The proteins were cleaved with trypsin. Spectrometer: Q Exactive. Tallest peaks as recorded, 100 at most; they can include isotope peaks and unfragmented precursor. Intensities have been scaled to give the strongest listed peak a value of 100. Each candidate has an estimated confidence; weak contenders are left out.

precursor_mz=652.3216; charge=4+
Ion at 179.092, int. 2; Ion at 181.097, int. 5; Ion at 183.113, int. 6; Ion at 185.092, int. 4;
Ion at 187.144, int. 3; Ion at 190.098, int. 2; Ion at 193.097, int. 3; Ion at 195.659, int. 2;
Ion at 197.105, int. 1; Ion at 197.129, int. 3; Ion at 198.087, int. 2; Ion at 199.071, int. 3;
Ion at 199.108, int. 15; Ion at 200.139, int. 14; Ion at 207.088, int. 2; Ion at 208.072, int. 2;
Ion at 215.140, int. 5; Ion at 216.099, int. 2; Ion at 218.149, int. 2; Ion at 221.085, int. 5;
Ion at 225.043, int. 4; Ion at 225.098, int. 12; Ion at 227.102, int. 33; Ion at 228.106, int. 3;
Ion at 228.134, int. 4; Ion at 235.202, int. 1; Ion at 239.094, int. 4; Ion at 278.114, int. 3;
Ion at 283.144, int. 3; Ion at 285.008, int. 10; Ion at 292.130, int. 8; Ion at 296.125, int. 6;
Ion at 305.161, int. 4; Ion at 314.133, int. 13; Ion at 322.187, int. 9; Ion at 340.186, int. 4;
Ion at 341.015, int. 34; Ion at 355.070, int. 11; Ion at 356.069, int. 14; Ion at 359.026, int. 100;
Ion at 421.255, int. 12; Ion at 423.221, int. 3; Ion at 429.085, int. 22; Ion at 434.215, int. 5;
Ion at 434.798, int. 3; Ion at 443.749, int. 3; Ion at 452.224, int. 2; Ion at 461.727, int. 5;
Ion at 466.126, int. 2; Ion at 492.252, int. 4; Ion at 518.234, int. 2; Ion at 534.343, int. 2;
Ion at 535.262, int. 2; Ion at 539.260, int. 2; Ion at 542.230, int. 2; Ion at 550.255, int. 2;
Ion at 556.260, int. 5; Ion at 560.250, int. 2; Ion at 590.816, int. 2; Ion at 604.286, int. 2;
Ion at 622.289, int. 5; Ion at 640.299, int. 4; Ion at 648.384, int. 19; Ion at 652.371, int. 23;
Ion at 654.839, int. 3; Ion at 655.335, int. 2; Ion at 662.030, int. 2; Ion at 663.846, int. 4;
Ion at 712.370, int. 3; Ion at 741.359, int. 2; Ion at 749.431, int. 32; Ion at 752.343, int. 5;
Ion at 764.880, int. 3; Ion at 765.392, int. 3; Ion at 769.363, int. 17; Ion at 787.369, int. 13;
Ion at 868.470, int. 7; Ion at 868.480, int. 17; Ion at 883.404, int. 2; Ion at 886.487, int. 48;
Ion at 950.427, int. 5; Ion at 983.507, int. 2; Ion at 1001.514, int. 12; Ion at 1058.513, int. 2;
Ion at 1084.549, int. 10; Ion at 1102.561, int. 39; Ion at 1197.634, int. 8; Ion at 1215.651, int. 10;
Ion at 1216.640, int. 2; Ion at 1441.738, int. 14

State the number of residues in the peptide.
Residues: 22.

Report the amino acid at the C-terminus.
Arginine (R).

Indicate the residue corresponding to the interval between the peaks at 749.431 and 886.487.
The residue matching the gap of 137.056 is histidine (H), residue mass 137.059.

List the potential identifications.
NISHSTFYQSPEITDHTNIVFR [very strong, 99%]

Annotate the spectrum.
int. SP at 185.092; int. IT-CO at 187.144; int. SH-CO at 197.105; int. IT-H2O at 197.129; int. QS-H2O at 198.087; int. PE-CO at 199.108; a(2) at 200.139; int. SH-H2O at 207.088; int. IT at 215.140; int. QS at 216.099; int. SH at 225.098; int. PE at 227.102; int. PE M+1 at 228.106; b(2) at 228.134; int. YQ at 292.130; int. SPE-H2O at 296.125; y(2)-NH3 at 305.161; int. SPE at 314.133; y(2) at 322.187; int. PEI at 340.186; y(3) at 421.255; b(4)-H2O at 434.215; y(7)++ at 443.749; b(4) at 452.224; y(8)-H2O++ at 492.252; y(4) at 534.343; b(5) at 539.260; int. PEITD at 556.260; b(6)-H2O at 622.289; b(6) at 640.299; y(5) at 648.384; y(11)-H2O++ at 663.846; y(12)-H2O++ at 712.370; y(6) at 749.431; y(13)++ at 764.880; b(7)-H2O at 769.363; b(7) at 787.369; y(7)-H2O at 868.480; y(7) at 886.487; b(8) at 950.427; y(8)-H2O at 983.507; y(8) at 1001.514; y(9)-H2O at 1084.549; y(9) at 1102.561; y(10)-H2O at 1197.634; y(10) at 1215.651; y(12) at 1441.738

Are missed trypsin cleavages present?
Zero missed sites.

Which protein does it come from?
Uncharacterized protein (BG04_5415, A0A0B6AHI4), residues 72 to 93.

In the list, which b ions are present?
b2, b4, b5, b6, b7 and b8.